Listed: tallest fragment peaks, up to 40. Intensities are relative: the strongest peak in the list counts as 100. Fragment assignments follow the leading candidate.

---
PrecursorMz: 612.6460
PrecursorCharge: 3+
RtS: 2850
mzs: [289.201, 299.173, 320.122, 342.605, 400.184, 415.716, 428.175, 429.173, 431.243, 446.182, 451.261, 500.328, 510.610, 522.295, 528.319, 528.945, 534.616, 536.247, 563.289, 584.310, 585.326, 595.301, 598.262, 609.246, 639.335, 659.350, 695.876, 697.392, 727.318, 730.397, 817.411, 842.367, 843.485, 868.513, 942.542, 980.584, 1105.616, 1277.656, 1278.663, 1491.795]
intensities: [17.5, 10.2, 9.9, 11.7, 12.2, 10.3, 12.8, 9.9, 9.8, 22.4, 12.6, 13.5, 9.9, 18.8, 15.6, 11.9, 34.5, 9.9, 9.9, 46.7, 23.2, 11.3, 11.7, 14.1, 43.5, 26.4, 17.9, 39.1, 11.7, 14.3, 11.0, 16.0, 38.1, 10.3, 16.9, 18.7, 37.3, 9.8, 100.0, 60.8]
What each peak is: 428.175 -> b4-H2O | 446.182 -> b4 | 451.261 -> y3 | 522.295 -> y4 | 639.335 -> y11^2 | 659.350 -> y5 | 695.876 -> y12^2 | 730.397 -> y6 | 843.485 -> y7 | 942.542 -> y8 | 1105.616 -> y9 | 1277.656 -> y11 | 1491.795 -> y13
Possible peptides:
#1 DTQTIGDYVLAHAYLR | 99%
Modifications: none | Chemical formula: C82H126N22O26 | Theoretical neutral mass: 1834.9214 Da | Protein match: AMP nucleosidase (amn, A0A0H3C461) | Species: Caulobacter vibrioides | Precursor neutral mass: 1834.916 Da
Looks chimeric with: MILGLLPPSAGR [z=2] - 528.319 -> b5 | 584.310 -> y6 | 697.392 -> y7 | 980.584 -> y10

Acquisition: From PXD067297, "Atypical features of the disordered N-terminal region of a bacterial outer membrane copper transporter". Organism(s): Caulobacter vibrioides NA1000. Experimental condition: strain: NA1000; medium: PYE. Cleavage enzyme: trypsin. MS used: timsTOF Pro.